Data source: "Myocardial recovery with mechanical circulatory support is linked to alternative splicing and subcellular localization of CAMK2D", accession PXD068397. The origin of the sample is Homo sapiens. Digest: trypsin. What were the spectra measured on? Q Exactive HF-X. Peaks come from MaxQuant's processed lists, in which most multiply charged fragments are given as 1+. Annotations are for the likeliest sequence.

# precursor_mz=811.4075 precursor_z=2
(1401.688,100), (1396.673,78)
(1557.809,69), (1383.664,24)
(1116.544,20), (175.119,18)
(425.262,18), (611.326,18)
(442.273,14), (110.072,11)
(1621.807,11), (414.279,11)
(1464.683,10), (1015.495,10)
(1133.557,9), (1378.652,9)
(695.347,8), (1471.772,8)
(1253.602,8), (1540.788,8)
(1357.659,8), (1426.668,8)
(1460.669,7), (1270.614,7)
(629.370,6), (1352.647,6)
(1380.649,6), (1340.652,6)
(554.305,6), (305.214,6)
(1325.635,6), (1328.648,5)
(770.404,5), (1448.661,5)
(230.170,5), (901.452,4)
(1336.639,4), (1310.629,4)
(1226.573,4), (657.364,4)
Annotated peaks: 175.12 y1 | 425.26 y3 | 554.31 y4 | 442.27 b1 | 657.36 b3 | 901.45 y7-64 | 1015.50 y8-64 | 1116.54 y9-64 | 1133.56 b7-64 | 1270.61 b8-64 | 414.28 a1 | 629.37 a3 | 1621.81 precursor | 110.07 Imm-H | 305.21 intact tag
Possible peptides: {"(+304.21)-HTNYTM(+15.99)EHIR": "very high"}
Modifications: a TMTpro tag on the N-terminus and oxidation on M6
Elemental formula: C63[13C]7H109N19[15N]2O21S
Monoisotopic mass: 1620.8003 Da
Precursor error: +0.1 ppm
Share of listed intensity explained: 27%
Bond coverage: 5 of 9
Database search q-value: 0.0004
Stretches of unproven order: T2-N3, Y4-M6, H8-I9